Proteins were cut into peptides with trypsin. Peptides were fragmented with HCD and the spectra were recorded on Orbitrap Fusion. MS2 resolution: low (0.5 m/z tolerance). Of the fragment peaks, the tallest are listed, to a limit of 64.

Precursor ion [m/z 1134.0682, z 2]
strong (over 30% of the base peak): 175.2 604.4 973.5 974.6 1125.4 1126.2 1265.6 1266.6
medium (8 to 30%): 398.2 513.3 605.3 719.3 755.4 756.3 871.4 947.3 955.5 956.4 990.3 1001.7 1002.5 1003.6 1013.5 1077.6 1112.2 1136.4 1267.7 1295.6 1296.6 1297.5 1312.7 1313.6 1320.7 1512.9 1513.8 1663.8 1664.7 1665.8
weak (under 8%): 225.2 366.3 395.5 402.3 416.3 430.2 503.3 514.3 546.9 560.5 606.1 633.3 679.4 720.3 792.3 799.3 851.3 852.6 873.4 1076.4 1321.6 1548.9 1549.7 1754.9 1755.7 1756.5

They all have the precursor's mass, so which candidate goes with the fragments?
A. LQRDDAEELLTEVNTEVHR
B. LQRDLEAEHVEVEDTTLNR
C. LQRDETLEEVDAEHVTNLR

(B)
Counting the matched b and y ions gives 9 for A, 21 for B and 10 for C.

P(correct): 0.99
Fragment annotation: 1125.4: p-H2O 2+; 604.4: y_5; 175.2: y_1; 513.3: b_4; 755.4: b_6; 955.5: b_8; 1663.8: b_14; 1664.7: b_14 M+1; 1295.6: y_11-NH3; 1312.7: y_11; 719.3: y_6; 1320.7: b_11; 605.3: y_5 M+1; 1512.9: y_13; 1313.6: y_11 M+1; 947.3: y_8; 756.3: b_6 M+1; 1296.6: y_11-NH3 M+1; 990.3: b_17 2+; 398.2: b_3; 1513.8: y_13 M+1; 1077.6: y_18 2+; 1013.5: y_17 2+; 956.4: b_8 M+1; 1076.4: y_9; 1321.6: b_11 M+1; 503.3: y_4; 1548.9: b_13; 720.3: y_6 M+1; 546.9: b_9 2+; 1755.7: y_15 M+1; 402.3: y_3; 1549.7: b_13 M+1; 225.2: b_2-NH3; 1754.9: y_15; 514.3: b_4 M+1